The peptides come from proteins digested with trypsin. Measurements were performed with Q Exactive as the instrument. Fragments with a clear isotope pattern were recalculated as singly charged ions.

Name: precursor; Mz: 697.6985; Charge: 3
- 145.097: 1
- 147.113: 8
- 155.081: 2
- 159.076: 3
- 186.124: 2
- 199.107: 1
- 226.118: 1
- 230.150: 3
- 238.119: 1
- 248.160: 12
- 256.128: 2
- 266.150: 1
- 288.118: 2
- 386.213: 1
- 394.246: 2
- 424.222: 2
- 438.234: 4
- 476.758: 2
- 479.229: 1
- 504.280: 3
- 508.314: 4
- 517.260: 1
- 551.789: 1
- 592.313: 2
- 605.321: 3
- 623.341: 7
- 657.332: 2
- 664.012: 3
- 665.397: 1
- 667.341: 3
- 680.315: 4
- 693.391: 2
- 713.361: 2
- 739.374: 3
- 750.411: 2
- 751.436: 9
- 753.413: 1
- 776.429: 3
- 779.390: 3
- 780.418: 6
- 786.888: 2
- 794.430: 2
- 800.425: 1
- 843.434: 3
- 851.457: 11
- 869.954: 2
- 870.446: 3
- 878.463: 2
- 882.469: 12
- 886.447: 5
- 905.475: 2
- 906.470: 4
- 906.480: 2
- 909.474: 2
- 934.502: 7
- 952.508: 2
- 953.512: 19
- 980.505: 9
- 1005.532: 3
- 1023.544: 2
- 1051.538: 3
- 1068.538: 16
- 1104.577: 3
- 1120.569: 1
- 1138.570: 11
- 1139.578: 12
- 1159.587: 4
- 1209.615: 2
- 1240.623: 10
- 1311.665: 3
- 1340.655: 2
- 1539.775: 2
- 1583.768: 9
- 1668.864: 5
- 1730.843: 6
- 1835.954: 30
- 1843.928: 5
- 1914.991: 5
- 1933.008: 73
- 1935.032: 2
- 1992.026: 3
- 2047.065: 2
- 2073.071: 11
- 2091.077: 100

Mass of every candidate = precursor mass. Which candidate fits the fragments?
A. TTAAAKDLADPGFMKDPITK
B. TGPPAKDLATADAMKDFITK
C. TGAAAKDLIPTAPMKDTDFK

Answer: B, TGPPAKDLATADAMKDFITK.

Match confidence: very high
Interpreted peaks: 147.11 y1; 155.08 int GP; 159.08 b2; 230.15 y2-H2O; 238.12 b3-H2O; 248.16 y2; 256.13 b3; 266.15 int PPA; 288.12 int TAD; 394.25 int PPAK; 424.22 b5; 476.76 b10++; 504.28 int KDFI; 508.31 y4; 623.34 y5; 664.01 y19+++; 667.34 b7; 751.44 y6; 780.42 b8; 851.46 b9; 869.95 y16++; 882.47 y7; 909.47 y17-H2O++; 934.50 b10-H2O; 952.51 b10; 953.51 y8; 1005.53 b11-H2O; 1023.54 b11; 1068.54 y9; 1120.57 b12-H2O; 1138.57 b12; 1139.58 y10; 1209.62 b13; 1240.62 y11; 1311.67 y12; 1340.66 b14; 1539.78 y14; 1583.77 b16; 1730.84 b17; 1835.95 y17; 1843.93 b18; 1914.99 y18-H2O; 1933.01 y18; 2091.08 prec